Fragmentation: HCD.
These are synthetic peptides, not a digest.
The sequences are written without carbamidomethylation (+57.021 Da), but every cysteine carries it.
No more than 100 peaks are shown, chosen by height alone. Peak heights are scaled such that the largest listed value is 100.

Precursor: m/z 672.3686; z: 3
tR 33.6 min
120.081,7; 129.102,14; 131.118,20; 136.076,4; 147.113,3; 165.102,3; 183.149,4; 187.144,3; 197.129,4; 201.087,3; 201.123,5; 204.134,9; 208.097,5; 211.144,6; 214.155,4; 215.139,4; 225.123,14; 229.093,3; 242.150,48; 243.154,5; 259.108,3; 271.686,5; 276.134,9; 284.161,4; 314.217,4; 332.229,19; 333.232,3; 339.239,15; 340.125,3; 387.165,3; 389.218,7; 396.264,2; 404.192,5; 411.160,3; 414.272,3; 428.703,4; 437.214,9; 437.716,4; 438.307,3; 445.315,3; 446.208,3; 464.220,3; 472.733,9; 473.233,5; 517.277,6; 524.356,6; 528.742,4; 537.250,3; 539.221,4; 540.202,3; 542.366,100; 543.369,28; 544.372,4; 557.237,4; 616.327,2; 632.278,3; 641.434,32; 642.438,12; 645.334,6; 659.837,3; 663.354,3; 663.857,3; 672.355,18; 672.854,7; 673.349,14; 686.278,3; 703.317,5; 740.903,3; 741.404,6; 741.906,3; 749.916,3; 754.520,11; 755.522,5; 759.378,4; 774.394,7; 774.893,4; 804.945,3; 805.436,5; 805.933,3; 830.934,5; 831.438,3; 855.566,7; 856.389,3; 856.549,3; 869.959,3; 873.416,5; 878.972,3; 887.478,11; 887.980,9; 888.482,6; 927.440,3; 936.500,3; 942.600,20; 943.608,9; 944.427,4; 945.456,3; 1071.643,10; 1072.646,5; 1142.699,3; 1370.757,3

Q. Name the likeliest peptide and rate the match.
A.
  LQFQQNNAESTIVPIKGK, 99%

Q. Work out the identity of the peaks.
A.
120.081  Imm-F
129.102  y1-H2O
147.113  y1
183.149  PI-CO internal
187.144  TI-CO internal
197.129  VP internal
201.087  AE internal
204.134  y2
211.144  PI internal
214.155  a2
215.139  TI internal
225.123  b2-NH3
229.093  NN internal
242.150  b2
243.154  b2 13C
271.686  y5(2+)
276.134  QF internal
314.217  y3-H2O
332.229  y3
333.232  y3 13C
339.239  PIK internal
389.218  b3
396.264  PIKG internal
404.192  QFQ internal
438.307  VPIK internal
445.315  y4
517.277  b4
542.366  y5
543.369  y5 13C
544.372  y5 13C2
641.434  y6
642.438  y6 13C
645.334  b5
740.903  y14-H2O(2+)
741.404  y14-NH3(2+)
741.906  y14-NH3(2+) 13C
749.916  y14(2+)
754.520  y7
755.522  y7 13C
759.378  b6
804.945  y15-H2O(2+)
805.436  y15-NH3(2+)
805.933  y15-NH3(2+) 13C
855.566  y8
856.389  b7-NH3
873.416  b7
878.972  y16-NH3(2+)
887.478  y16(2+)
887.980  y16(2+) 13C
888.482  y16(2+) 13C2
927.440  b8-NH3
942.600  y9
943.608  y9 13C
1071.643  y10
1072.646  y10 13C
1370.757  y13

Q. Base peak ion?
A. For m/z 542.366, the assignment is y5: the last 5 residues (PIKGK), charge 1+.

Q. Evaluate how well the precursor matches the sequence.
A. Theory gives m/z 672.3689; the error is then -0.4 ppm.

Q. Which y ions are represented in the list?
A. y1, y2, y3, y4, y5, y6, y7, y8, y9, y10, y13, y14 and y16.